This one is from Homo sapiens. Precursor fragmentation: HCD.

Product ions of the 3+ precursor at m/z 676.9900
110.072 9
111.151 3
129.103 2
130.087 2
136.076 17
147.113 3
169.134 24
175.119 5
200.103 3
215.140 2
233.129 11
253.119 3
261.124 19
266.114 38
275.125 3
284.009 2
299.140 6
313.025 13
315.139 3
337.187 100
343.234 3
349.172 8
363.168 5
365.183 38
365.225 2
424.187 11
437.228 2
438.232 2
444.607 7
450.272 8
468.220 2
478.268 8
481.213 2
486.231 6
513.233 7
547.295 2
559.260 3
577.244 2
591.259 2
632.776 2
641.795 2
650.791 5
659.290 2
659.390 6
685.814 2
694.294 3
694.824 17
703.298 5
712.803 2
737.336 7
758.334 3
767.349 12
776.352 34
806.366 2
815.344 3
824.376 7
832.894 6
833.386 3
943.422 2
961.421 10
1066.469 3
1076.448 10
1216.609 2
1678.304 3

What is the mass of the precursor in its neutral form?
Applying (m/z − 1.00728) × 3 yields 2027.948 Da.

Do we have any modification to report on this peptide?
Yes. Modification entry: cyclisation to pyroglutamate on the N-terminus.

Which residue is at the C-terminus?
Lysine, symbol K.

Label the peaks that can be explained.
y1 +K	147.113
y3 +SD	349.172
y4 +H	486.231
y7 +GGH	737.336
y8 +S	824.376
y9 +H	961.421
y9^2	481.213
y10 +D	1076.448
y12^2 +QL	659.290
y13^2 +A	694.824
y14^2 +Y	776.352
y15^2 +I	832.894
b3 +(pyro)-QGP	266.114
b4 +V	365.183
b5 +I	478.268
y1-18	129.103
y1-17	130.087
y4-18	468.220
y8-18	806.366
y9-18	943.422
y12-17^2	650.791
y13-18^2	685.814
y14-18^2	767.349
a4	337.187
a5	450.272
internal AQ	200.103
internal HH	275.125
internal YAQ	363.168
imm H	110.072
imm Y	136.076

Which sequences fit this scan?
{"(pyro)-QGPVIYAQLDHSGGHHSDK": "99%"}

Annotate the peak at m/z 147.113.
What appears at m/z 147.113 is y1, namely the last residue (K), charge 1+.

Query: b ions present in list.
b3, b4 and b5.

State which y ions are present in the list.
y1, y3, y4, y7, y8, y9, y10, y12, y13, y14 and y15.